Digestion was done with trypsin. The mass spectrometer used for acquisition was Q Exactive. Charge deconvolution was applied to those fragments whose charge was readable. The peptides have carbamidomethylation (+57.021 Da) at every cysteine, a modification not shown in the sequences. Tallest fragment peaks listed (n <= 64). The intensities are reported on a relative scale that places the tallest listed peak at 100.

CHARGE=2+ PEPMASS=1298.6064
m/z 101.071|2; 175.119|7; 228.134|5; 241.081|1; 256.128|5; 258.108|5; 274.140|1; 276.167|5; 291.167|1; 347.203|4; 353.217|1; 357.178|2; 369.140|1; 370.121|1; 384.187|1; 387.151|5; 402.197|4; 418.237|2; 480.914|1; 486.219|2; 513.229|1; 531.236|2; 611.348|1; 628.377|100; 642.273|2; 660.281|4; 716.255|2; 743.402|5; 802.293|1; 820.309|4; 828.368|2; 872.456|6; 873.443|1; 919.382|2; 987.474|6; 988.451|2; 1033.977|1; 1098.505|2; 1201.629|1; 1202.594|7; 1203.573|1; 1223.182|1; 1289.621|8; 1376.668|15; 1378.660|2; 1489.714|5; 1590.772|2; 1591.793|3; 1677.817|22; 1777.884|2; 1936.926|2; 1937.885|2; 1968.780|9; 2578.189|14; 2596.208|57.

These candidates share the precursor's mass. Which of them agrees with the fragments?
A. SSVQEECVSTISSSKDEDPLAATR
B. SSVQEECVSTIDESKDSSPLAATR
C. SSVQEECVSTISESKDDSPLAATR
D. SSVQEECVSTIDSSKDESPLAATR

A
Tally of matched b and y ions: 20 for A, 15 for B, 16 for C and 15 for D.

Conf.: 0.99
Fragment matches: [(101.071, "Imm-Q"), (175.119, "y1"), (228.134, "internal-VQ"), (256.128, "b3-H2O"), (258.108, "internal-QE"), (274.140, "b3"), (276.167, "y2"), (347.203, "y3"), (353.217, "internal-PLAA"), (357.178, "internal-VQE"), (369.140, "internal-QEE-H2O"), (384.187, "b4-H2O"), (387.151, "internal-QEE"), (402.197, "b4"), (418.237, "y4"), (486.219, "internal-VQEE"), (513.229, "b5-H2O"), (531.236, "b5"), (611.348, "y6-NH3"), (628.377, "y6"), (642.273, "b6-H2O"), (660.281, "b6"), (743.402, "y7"), (802.293, "b7-H2O"), (820.309, "b7"), (872.456, "y8"), (919.382, "b8"), (987.474, "y9"), (1202.594, "y11"), (1289.621, "y12"), (1376.668, "y13"), (1590.772, "y15"), (1677.817, "y16"), (1936.926, "y18"), (2596.208, "prec")]